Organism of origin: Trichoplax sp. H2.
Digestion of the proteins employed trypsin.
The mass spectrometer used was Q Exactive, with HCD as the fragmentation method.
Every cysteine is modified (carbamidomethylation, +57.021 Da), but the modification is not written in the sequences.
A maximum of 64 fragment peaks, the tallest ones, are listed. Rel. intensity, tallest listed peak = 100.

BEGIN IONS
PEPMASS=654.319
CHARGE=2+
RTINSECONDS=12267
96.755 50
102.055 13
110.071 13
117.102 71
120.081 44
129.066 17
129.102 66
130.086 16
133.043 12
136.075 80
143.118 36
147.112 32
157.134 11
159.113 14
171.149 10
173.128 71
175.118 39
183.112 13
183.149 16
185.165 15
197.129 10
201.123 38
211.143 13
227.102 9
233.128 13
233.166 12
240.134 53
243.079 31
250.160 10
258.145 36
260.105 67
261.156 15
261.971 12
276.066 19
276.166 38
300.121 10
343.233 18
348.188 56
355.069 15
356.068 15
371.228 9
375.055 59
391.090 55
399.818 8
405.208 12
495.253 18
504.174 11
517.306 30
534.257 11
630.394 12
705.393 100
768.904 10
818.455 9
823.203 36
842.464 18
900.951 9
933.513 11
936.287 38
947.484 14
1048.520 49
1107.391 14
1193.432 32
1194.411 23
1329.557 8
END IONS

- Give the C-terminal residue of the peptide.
  Lysine (K).

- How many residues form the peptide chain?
  Number of residues: 11.

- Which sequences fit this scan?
  1) VCDDLPLFSNK, near certain

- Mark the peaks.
  Imm-F 120.081
y1-H2O 129.102
y1-NH3 130.086
Imm-C(cam) 133.043
y1 147.112
b2 260.105
y2 261.156
y3 348.188
int CDD 391.090
y4 495.253
int CDDL 504.174
y6 705.393
y8 933.513
y9 1048.520